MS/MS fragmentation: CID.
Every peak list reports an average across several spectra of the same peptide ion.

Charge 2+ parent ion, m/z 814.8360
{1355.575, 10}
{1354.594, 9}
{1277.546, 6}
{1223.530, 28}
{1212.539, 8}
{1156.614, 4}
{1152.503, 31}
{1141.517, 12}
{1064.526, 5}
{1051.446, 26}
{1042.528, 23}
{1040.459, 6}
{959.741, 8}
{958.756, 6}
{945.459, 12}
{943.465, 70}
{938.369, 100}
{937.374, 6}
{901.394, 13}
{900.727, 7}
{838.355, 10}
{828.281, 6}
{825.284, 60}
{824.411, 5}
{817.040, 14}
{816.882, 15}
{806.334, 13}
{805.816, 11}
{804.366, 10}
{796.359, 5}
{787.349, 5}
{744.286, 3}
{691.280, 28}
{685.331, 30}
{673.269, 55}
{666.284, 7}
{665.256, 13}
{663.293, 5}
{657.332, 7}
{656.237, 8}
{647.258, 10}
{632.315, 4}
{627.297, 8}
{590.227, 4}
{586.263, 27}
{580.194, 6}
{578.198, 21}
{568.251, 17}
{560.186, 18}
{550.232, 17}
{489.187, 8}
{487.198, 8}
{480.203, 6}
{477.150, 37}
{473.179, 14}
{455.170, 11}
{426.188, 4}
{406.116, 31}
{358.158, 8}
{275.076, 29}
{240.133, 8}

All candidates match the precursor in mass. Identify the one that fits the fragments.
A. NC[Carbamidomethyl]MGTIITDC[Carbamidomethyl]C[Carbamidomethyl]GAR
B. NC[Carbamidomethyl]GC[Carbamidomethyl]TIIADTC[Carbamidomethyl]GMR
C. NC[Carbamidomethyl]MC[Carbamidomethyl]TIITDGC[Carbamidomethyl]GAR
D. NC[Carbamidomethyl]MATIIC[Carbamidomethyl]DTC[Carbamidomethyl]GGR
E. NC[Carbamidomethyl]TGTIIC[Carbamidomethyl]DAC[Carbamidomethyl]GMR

(D)

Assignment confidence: secure
Ions assigned: 275.076 is b2 | 406.116 is b3 | 477.150 is b4 | 550.232 is y5 | 560.186 is b5-H2O | 578.198 is b5 | 663.293 is a6 | 665.256 is y6 | 673.269 is b6-H2O | 691.280 is b6 | 804.366 is b7 | 805.816 is parent-H2O^2 | 825.284 is y7 | 938.369 is y8 | 1051.446 is y9 | 1152.503 is y10 | 1223.530 is y11